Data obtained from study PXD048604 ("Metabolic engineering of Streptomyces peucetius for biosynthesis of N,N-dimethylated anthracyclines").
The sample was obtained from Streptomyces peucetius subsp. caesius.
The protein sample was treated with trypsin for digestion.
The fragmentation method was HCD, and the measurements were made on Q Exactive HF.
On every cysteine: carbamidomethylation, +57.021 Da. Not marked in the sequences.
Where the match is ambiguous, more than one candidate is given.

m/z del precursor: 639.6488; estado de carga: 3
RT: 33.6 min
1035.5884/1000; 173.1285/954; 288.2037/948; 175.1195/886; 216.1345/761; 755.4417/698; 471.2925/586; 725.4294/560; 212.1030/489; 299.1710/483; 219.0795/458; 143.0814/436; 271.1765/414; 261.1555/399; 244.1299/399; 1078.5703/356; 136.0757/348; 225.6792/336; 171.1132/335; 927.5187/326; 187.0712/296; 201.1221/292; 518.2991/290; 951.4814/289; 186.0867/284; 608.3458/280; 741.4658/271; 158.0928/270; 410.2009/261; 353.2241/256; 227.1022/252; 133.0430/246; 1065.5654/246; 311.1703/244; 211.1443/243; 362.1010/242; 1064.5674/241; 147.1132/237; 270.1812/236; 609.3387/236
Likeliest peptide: AAGCEAVGHLVEDHPLNK [90%]
Modified residues: only the fixed ones
Chemical formula: C81H129N25O27S
Calculated mass: 1915.9210 Da
Mass error: +1.8 ppm
Matched intensity: 21%
Precursor neutral mass: 1915.925 Da
Residues whose order the peaks leave open: G3-H9, V11-D13, P15-L16
Marked peaks:
1035.5884/1000 "?"; 173.1285/954 "?"; 288.2037/948 "?"; 175.1195/886 "?"; 216.1345/761 "?"; 755.4417/698 "?"; 471.2925/586 "y4"; 725.4294/560 "?"; 212.1030/489 "?"; 299.1710/483 "?"; 219.0795/458 "?"; 143.0814/436 "b2"; 271.1765/414 "?"; 261.1555/399 "y2"; 244.1299/399 "y2-NH3"; 1078.5703/356 "?"; 136.0757/348 "?"; 225.6792/336 "?"; 171.1132/335 "?"; 927.5187/326 "?"; 187.0712/296 "?"; 201.1221/292 "?"; 518.2991/290 "?"; 951.4814/289 "y8"; 186.0867/284 "?"; 608.3458/280 "y5"; 741.4658/271 "?"; 158.0928/270 "?"; 410.2009/261 "?"; 353.2241/256 "?"; 227.1022/252 "?"; 133.0430/246 "C(cam) immonium"; 1065.5654/246 "y9 13C"; 311.1703/244 "?"; 211.1443/243 "?"; 362.1010/242 "?"; 1064.5674/241 "y9"; 147.1132/237 "y1"; 270.1812/236 "?"; 609.3387/236 "?"